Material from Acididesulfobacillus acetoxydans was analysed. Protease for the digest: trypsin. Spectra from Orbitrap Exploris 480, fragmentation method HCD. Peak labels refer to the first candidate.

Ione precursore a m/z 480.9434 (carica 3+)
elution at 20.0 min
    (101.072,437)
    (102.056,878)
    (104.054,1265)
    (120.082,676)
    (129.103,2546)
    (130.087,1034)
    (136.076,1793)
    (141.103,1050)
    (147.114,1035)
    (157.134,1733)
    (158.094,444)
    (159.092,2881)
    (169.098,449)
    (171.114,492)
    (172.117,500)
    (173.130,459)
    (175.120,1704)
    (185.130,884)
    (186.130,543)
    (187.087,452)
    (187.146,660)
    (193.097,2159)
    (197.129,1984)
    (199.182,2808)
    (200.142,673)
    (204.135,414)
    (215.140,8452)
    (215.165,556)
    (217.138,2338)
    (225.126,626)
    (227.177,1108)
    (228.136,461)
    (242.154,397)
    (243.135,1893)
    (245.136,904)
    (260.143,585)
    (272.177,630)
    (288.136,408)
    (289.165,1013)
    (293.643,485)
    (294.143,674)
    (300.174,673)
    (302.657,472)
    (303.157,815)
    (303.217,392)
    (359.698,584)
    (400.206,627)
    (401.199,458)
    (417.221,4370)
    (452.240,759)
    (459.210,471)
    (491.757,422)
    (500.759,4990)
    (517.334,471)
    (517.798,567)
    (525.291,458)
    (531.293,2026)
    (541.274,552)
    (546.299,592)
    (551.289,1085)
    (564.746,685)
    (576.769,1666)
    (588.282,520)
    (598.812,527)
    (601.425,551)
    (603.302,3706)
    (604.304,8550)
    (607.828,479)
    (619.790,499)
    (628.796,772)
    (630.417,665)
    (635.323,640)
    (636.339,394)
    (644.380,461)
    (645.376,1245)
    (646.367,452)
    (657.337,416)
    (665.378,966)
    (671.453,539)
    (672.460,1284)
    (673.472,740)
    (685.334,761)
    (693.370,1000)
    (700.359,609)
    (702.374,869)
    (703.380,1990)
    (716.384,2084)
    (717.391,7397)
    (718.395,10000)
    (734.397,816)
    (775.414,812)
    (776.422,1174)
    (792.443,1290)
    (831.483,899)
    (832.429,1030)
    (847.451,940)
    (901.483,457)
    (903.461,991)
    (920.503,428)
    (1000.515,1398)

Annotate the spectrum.
147.114: y1 | 204.135: y2 | 604.304: y5 | 302.657: y5(2+) | 703.380: y6 | 832.429: y7 | 903.461: y8 | 452.240: y8(2+) | 1000.515: y9 | 500.759: y9(2+) | 551.289: y10(2+) | 607.828: y11(2+) | 227.177: b2 | 129.103: y1-H2O | 130.087: y1-NH3 | 294.143: y5-NH3(2+) | 491.757: y9-H2O(2+) | 598.812: y11-H2O(2+) | 199.182: a2 | 102.056: immonium E

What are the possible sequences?
LILTPAEVERDGK, 99%

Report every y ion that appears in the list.
y1, y2, y5, y6, y7, y8, y9, y10 and y11.